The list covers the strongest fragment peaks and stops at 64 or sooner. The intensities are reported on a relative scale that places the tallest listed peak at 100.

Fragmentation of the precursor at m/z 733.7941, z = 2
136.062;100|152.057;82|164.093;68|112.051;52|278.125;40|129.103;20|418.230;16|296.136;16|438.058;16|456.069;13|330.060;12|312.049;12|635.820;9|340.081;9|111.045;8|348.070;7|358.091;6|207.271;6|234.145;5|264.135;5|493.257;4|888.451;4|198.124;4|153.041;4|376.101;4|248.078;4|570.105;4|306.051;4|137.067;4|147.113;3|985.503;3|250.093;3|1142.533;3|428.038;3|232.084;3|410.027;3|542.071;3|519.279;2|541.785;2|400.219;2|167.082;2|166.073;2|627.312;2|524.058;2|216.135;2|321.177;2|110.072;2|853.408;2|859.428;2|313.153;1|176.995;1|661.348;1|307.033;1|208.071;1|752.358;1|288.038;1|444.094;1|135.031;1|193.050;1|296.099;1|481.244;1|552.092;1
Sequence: KS[Phospho]DVS[Phospho]EAATPSSK, probability 90%
Mods: phosphorylation on S2 and phosphorylation on S5
Intensity explained: 10%
Protein's organism: Neurospora crassa
Observed mass: 1465.574 Da
Order not shown by the fragments: K1-S2, D3-E6
Interpreted peaks:
| m/z | ion |
|---|---|
| 147.11 | y1 |
| 234.15 | y2 |
| 321.18 | y3 |
| 418.23 | y4 |
| 519.28 | y5 |
| 661.35 | y7 |
| 296.10 | b2 |
| 129.10 | y1-H2O |
| 216.14 | y2-H2O |
| 400.22 | y4-H2O |
| 198.12 | b2-H3PO4 |
| 313.15 | b3-H3PO4 |

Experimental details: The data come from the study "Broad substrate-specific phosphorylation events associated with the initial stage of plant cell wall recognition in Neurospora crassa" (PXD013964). Sample species: Neurospora crassa. The sample: strain: FGSC 2489; genotype: wild type; medium: Vogel's salts, pre-grown on 2% sucrose; treatment: D-glucose; dose: 2 mM; time: 2 minute; extract: IMAC phosphopeptide enrichment. Proteins were proteolysed with trypsin. Instrument | Q Exactive.